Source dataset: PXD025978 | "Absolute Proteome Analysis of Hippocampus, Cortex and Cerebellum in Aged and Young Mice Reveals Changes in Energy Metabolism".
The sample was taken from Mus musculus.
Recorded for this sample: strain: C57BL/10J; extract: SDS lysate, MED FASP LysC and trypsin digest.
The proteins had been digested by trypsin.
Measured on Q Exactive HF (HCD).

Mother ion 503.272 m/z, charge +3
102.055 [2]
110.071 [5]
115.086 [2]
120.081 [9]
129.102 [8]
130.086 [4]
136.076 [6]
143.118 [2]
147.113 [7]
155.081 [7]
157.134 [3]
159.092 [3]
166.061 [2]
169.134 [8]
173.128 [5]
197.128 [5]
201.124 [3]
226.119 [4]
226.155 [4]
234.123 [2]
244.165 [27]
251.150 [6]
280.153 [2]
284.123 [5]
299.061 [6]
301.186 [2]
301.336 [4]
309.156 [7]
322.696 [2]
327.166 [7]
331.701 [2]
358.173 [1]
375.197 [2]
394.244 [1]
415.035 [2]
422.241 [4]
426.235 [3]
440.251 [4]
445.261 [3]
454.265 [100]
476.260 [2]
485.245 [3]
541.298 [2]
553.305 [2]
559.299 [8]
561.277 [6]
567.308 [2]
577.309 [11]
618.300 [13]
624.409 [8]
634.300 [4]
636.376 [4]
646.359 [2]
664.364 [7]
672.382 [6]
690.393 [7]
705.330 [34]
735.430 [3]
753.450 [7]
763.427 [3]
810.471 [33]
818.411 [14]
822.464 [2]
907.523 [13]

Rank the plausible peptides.
IHPQTIISGWREA
P(correct): 99%
Alternatives: -

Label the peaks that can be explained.
102.06 imm. E | 110.07 imm. H | 159.09 imm. W | 251.15 b2 | 280.15 b5-H2O 2+ | 309.16 internal PQT-H2O | 327.17 internal PQT | 358.17 y3-NH3 | 375.20 y3 | 440.25 internal PQTI | 476.26 b4 | 559.30 b5-H2O | 561.28 y4 | 567.31 b10 2+ | 577.31 b5 | 618.30 y5 | 672.38 b6-H2O | 690.39 b6 | 705.33 y6 | 818.41 y7

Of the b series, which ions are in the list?
b2, b4, b5, b6 and b10.

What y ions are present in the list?
y3, y4, y5, y6 and y7.